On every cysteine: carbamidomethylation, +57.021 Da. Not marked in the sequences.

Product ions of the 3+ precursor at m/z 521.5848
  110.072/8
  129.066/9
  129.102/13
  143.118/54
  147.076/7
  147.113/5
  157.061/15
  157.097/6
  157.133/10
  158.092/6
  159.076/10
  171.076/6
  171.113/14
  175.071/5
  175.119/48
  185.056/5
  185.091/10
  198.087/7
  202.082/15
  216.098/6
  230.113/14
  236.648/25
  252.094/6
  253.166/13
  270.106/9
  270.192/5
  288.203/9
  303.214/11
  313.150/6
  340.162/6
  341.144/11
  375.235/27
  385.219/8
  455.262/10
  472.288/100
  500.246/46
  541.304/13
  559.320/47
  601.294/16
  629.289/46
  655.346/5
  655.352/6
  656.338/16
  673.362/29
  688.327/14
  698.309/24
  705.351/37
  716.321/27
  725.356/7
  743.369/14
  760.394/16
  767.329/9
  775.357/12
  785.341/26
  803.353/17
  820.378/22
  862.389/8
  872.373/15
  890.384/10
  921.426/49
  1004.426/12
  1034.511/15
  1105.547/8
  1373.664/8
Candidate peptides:
  IRDDESSSNSPSLR (confidence 0.99)
Modified residues: none | Formula: C61H103N21O27 | Precursor error: -0.4 ppm | Bond coverage: 12 of 13 | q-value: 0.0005 | Measured neutral mass: 1561.733 Da | Residues the ladder does not order: I1-R2
Ions assigned: y4 = 472.288; y1 = 175.119; y5 = 559.320; b4 = 500.246; b5 = 629.289; y6 = 673.362; b6 = 716.321; y3 = 375.235; b7-H2O = 785.341; y4++ = 236.648; b6-H2O = 698.309; b7 = 803.353; y7 = 760.394; a5 = 601.294; y6-NH3 = 656.338; internal-SS-H2O = 157.061; b8-H2O = 872.373; internal-SN = 202.082; a6 = 688.327; y7-NH3 = 743.369; y5-H2O = 541.304; b2-NH3 = 253.166; a7 = 775.357; b9 = 1004.426; b8 = 890.384; y4-NH3 = 455.262; internal-SP = 185.091; y2 = 288.203; a8 = 862.389; b3 = 385.219; internal-SS-CO = 147.076; y1-NH3 = 158.092; y6-H2O = 655.352; internal-SP-CO = 157.097; b2 = 270.192; internal-SS = 175.071

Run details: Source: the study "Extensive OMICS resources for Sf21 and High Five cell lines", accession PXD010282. The study covers Spodoptera frugiperda and Trichoplusia ni. The sample: strain: Sf21; material: cells; extract: tryptic peptides, high pH reversed-phase prefractionated; method: MaxQuant Andromeda peak list, HCD FTMS. Protein cleavage by trypsin. These are deconvoluted peaks, so an ion of higher charge, the precursor included, can appear at its 1+ m/z.